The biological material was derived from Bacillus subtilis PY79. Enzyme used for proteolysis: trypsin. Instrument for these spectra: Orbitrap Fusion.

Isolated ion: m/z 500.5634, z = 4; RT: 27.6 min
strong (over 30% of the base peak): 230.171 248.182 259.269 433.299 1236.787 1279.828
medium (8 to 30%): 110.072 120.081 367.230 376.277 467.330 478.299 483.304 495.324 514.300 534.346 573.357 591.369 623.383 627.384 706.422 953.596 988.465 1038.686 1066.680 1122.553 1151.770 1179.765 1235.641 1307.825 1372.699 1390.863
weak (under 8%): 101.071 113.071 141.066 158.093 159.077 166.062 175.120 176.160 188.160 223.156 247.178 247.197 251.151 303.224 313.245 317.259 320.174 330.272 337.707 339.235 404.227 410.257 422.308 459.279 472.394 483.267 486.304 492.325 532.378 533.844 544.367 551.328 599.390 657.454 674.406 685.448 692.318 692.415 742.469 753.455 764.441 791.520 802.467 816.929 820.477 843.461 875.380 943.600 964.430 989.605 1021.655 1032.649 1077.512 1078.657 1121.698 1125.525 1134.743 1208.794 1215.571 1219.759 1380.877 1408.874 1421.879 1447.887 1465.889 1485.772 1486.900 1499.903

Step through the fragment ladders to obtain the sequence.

Precursor (4+) at m/z 500.5634: neutral mass 1998.224 Da.

The y series goes from the C-terminus, and its starting value is water plus a proton (19.018):
y1 376.277: +357.259 = K(+229.16)
y2 433.299: +57.022 = G
y3 534.346: +101.047 = T
y4 591.369: +57.023 = G
y5 692.415: +101.046 = T
y? 820.477: +128.062 = a gap that fits Q, or A + G (order open)
Remaining mass between the last y ion and MH+: 1178.75 = unidentified residues

b ladder from the N-terminus, baseline proton = 1.007:
b? 953.596: +952.589 = unidentified residues
b? 1066.680: +113.084 = L/I
b? 1179.765: +113.085 = L/I
b? 1236.787: +57.022 = G
b? 1307.825: +71.038 = A
b? 1408.874: +101.049 = T
b? 1465.889: +57.015 = G
Difference between MH+ less water and the last b ion: 515.33 = unidentified residues

The steps fix {952.589}LLGATGTGK[+229.1629], where a mass stands for residues that they leave open. L stands for leucine or isoleucine, which have the same mass.

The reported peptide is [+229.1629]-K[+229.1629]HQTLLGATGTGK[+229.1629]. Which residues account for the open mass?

Gap 952.589 -> [+229.1629]-K[+229.1629]HQT (952.586)
The whole peptide comes to 1998.219 Da, against 1998.224 measured.

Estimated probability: 98%
Peak assignments: 101.07 immonium Q, 110.07 immonium H, 230.17 whole tag, 337.71 y5-H2O²⁺, 376.28 y1, 433.30 y2, 533.84 b5²⁺, 534.35 y3, 573.36 y4-H2O, 591.37 y4, 674.41 y5-H2O, 692.42 y5, 802.47 y7-H2O, 820.48 y7, 953.60 b4, 1038.69 a5, 1066.68 b5, 1151.77 a6, 1179.77 b6, 1208.79 a7, 1219.76 b7-NH3, 1236.79 b7, 1279.83 a8, 1307.83 b8, 1380.88 a9, 1390.86 b9-H2O, 1408.87 b9, 1447.89 b10-H2O, 1465.89 b10